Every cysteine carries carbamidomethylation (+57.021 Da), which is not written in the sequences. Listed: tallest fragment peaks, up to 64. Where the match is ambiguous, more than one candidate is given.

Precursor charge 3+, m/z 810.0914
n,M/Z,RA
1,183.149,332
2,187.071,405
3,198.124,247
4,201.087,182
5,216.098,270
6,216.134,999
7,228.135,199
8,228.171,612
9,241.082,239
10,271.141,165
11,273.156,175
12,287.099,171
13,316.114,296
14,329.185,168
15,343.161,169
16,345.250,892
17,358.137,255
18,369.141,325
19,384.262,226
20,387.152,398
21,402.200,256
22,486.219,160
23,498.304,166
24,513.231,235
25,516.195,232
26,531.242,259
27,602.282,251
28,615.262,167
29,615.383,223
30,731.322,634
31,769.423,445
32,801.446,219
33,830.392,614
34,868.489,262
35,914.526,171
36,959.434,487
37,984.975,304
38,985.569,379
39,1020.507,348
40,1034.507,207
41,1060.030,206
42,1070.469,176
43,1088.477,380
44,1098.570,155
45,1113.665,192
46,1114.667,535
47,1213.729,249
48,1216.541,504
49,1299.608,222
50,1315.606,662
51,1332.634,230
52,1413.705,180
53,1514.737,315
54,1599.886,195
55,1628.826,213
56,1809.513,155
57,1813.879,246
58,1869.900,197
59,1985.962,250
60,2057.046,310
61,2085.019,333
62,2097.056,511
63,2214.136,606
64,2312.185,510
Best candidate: SKGEEAEVEEQVKAIADNGVKVV (near certain)
Modified residues: none
Calculated mass: 2427.2493 Da
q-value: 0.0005
Organism: Caenorhabditis elegans
Residues whose order the peaks leave open: S1-K2, A16-D17, N18-V20, K21-V23
Peak identities: 187.07 internal GE | 198.12 b2-H2O | 201.09 internal EA | 216.13 b2 | 228.14 internal QV | 228.17 internal VK | 271.14 internal NGV | 273.16 b3 | 287.10 internal DNG | 316.11 internal GEE | 345.25 y3 | 358.14 internal ADNG | 369.14 internal EEQ-H2O | 384.26 internal KAIA | 387.15 internal EEQ | 402.20 b4 | 486.22 internal VEEQ | 513.23 b5-H2O | 531.24 b5 | 602.28 b6 | 615.38 y6 | 731.32 b7 | 801.45 y8 | 830.39 b8 | 914.53 y9 | 959.43 b9 | 985.57 y10 | 1070.47 b10-H2O | 1088.48 b10 | 1113.67 y11 | 1216.54 b11 | 1315.61 b12 | 1514.74 b14 | 1813.88 b17

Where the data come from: The sample was sourced from Caenorhabditis elegans. Recorded for this sample: strain: syp-4::ha(ie29); gfp::cosa-1(meIs8); genotype: HA-tagged SYP-4, GFP-tagged COSA-1; material: meiotic nuclei from germline; time: young adult (48 hours after L1); medium: peptone-enriched nematode growth medium with E. coli OP50; treatment: bait: anti-HA antibody (SYP-4::HA); extract: anti-HA immunoprecipitation, in-gel digestion. Enzyme used for proteolysis: chymotrypsin.